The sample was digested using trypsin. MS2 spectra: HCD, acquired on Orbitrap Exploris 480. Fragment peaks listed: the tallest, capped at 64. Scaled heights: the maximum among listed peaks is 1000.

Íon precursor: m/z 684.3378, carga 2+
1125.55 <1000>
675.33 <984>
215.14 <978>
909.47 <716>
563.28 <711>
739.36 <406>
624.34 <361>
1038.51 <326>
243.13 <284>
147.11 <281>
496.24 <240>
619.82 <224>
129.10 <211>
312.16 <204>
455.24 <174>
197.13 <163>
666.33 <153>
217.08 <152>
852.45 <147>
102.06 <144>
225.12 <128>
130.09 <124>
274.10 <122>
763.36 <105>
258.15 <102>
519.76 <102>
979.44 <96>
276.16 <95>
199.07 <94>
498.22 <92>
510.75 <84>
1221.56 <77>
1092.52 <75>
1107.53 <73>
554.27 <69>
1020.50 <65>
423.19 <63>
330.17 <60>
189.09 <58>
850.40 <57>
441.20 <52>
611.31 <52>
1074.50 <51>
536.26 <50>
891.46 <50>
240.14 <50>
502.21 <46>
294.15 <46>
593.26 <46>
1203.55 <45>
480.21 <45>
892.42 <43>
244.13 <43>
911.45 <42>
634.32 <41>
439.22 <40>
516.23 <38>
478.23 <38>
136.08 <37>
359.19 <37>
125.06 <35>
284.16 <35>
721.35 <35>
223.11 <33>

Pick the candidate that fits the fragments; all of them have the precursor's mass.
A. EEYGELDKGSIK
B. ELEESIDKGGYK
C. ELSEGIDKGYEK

Option C, ELSEGIDKGYEK. Matched b and y ion counts: 3 for A, 6 for B and 19 for C.

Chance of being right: 0.99
Labelled peaks:
  102.06 a1
  129.10 y1-H2O
  130.09 y1-NH3
  136.08 Imm-Y
  147.11 y1
  189.09 internal-SE-CO
  199.07 internal-SE-H2O
  215.14 a2
  217.08 internal-SE
  225.12 b2-H2O
  243.13 b2
  244.13 internal-DK
  258.15 y2-H2O
  274.10 internal-SEG
  276.16 y2
  312.16 b3-H2O
  330.17 b3
  439.22 y3
  441.20 b4-H2O
  455.24 y8(2+)
  478.23 y4-H2O
  496.24 y4
  498.22 b5-H2O
  510.75 y9-H2O(2+)
  516.23 b5
  519.76 y9(2+)
  554.27 y10-H2O(2+)
  563.28 y10(2+)
  611.31 b6-H2O
  619.82 y11(2+)
  624.34 y5
  675.33 precursor-H2O(2+)
  721.35 y6-H2O
  739.36 y6
  852.45 y7
  891.46 y8-H2O
  909.47 y8
  911.45 b9-H2O
  1020.50 y9-H2O
  1038.51 y9
  1074.50 b10-H2O
  1092.52 b10
  1107.53 y10-H2O
  1125.55 y10
  1203.55 b11-H2O
  1221.56 b11